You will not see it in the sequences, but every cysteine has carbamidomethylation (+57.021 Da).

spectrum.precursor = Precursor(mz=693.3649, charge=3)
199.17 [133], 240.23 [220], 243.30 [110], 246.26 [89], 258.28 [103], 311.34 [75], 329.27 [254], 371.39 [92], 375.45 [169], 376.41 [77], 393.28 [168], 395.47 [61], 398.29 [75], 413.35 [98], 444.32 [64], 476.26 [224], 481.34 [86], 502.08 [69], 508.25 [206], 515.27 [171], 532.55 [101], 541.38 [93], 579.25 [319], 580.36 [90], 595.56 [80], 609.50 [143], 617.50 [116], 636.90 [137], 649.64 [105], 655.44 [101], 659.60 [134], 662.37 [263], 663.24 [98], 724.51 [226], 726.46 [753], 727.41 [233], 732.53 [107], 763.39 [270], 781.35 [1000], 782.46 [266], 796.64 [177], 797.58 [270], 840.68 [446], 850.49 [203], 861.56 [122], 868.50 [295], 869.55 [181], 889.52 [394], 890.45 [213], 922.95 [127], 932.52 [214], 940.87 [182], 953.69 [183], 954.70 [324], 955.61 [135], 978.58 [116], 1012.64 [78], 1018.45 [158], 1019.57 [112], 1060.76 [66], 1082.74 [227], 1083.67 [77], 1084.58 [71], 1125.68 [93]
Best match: VVTLKGEIIEQSGTM[Oxidation]TGGGGK
Estimated confidence: 0.99
Intensity explained: 42%
Bonds covered: 12 of 20
Order taken from the database: G6-I8, T14-M15, G17-K21
Assigned peaks:
375.45,y5
476.26,y6
724.51,y8
781.35,y9
868.50,y10
1125.68,y12
889.52,y18++
940.87,y19++
199.17,b2
413.35,b4
541.38,b5
840.68,b8
953.69,b9
1082.74,b10
649.64,b12++
243.30,y3-H2O
763.39,y9-H2O
395.47,b4-H2O
782.46,y9 iso1
869.55,y10 iso1
1083.67,b10 iso1

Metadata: Material from Gallus gallus was analysed. Protein digestion was performed with trypsin. Spectrometer: LTQ Orbitrap Velos. Low-resolution MS/MS; allow 0.5 m/z on fragment masses.